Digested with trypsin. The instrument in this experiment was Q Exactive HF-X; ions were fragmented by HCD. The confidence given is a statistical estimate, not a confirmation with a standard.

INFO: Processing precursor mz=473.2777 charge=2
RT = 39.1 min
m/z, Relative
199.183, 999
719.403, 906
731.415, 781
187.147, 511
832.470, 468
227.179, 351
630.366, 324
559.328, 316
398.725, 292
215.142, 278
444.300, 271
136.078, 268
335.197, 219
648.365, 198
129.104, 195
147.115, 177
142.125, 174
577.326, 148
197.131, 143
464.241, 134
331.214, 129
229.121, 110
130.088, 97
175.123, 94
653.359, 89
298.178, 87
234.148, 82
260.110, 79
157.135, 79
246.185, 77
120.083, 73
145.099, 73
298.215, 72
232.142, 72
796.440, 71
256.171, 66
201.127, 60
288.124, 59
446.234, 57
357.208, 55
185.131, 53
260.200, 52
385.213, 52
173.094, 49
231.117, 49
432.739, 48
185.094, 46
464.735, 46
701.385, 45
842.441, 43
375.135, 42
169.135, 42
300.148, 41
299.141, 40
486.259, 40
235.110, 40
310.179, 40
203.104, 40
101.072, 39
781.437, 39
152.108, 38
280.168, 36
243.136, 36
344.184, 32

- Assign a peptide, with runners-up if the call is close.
  ITTADIVGR 99%

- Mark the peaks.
  175.12: y_1
187.15: a_2
197.13: b_2-H2O
215.14: b_2
232.14: y_2
280.17: y_5(2+)
288.12: int(TAD)
298.18: b_3-H2O
331.21: y_3
357.21: y_7-H2O(2+)
385.21: int(DIVG)
444.30: y_4
559.33: y_5
630.37: y_6
731.42: y_7
832.47: y_8
Further peaks fit a co-eluting peptide: LLAAIETSK, 2+, precursor 473.29. Ions: y_1 147.12, b_2 227.18, y_2 234.15, b_3 298.22, y_3 335.20, y_4 464.24, y_5 577.33, y_6 648.37, y_7 719.40